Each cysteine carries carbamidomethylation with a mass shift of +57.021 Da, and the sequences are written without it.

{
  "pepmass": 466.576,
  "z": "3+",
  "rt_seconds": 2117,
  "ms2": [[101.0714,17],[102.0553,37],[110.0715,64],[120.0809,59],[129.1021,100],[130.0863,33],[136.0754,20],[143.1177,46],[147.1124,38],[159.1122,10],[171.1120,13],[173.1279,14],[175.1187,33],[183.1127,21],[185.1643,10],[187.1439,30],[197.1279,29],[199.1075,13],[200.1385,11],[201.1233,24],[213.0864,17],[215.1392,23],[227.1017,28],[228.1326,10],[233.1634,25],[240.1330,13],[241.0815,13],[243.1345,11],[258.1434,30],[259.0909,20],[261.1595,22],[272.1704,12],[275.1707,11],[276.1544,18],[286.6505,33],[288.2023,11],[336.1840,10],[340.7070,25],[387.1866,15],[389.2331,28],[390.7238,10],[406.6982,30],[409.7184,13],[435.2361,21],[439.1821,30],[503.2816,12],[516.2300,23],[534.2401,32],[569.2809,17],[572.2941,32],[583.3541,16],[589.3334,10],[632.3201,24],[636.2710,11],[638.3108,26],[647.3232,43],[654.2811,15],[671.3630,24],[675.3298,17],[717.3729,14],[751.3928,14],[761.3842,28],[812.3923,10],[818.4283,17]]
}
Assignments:
mz,ion
147.1124,y1 +K
276.1544,y2 +E
534.2401,y4 +EE
647.3232,y5 +L
200.1385,b2 +AK
638.3108,b6
751.3928,b7 +I
129.1021,y1-H2O
130.0863,y1-NH3
258.1434,y2-H2O
387.1866,y3-H2O
516.2300,y4-H2O
183.1127,b2-NH3
439.1821,int PEPD
102.0553,E immonium
Best hit: AKPEPDILEEEK
Estimated probability: 0.99
PTMs: none | Chemical formula: C61H100N14O23 | Calculated mass: 1396.7086 Da | Matched intensity: 32% | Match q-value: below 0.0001 | Neutral mass: 1396.706 Da | Residues whose order the peaks leave open: A1-K2, P3-D6

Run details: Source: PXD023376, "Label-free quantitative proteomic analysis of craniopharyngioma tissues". Species of origin: Homo sapiens. Conditions of this sample: material: tumor tissue; clinical group: adamantinomatous craniopharyngioma. For digestion, trypsin was used. Recorded with HCD fragmentation (instrument: Q Exactive Plus).